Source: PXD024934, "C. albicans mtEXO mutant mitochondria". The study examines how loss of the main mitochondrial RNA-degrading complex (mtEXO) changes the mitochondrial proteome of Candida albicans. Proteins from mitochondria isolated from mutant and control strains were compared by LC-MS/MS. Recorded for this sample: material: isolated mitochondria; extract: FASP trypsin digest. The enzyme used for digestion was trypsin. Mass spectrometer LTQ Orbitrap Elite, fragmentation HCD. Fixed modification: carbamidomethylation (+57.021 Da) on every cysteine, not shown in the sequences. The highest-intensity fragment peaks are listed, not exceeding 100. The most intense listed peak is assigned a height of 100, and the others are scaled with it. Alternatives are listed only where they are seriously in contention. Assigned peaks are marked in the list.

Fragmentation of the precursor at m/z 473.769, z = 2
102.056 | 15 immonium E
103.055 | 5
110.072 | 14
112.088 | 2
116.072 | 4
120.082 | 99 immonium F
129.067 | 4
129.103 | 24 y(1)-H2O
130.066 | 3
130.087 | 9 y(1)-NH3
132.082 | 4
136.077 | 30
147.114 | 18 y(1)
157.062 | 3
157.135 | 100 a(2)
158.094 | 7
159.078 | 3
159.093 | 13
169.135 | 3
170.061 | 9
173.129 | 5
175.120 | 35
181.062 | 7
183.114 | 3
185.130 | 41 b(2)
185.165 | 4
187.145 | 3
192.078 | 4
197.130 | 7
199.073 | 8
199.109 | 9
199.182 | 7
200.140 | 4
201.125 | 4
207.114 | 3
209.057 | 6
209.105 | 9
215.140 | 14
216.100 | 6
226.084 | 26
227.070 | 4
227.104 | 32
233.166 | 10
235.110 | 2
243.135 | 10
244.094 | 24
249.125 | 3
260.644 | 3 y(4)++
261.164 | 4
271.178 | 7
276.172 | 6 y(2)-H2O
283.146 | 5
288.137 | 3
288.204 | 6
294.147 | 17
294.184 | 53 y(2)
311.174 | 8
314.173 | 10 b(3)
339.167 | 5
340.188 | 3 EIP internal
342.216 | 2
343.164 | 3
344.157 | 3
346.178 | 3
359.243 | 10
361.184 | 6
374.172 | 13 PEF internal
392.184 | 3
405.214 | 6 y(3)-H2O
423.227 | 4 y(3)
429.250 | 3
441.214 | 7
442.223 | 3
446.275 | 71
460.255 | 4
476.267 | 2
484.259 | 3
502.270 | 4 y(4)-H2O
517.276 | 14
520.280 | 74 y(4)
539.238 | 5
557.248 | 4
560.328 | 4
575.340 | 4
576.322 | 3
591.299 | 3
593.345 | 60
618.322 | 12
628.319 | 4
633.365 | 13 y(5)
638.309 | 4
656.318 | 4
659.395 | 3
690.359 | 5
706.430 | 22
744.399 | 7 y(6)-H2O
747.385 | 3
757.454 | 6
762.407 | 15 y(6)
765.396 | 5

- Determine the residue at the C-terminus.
  K (lysine).

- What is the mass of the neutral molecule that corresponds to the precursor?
  First m/z − 1.00728, then × 2: 945.523 Da.

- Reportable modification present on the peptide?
  No reportable modification.

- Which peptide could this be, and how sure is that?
  ALEIPEFK [0.99]

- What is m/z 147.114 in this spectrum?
  The signal at m/z 147.114 corresponds to y(1), namely the last residue (K), charge 1+.

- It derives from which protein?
  Altered inheritance of mitochondria protein 24, mitochondrial (AIM24, Q59L25), residues 61 to 68.

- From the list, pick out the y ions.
  y1, y2, y3, y4, y5 and y6.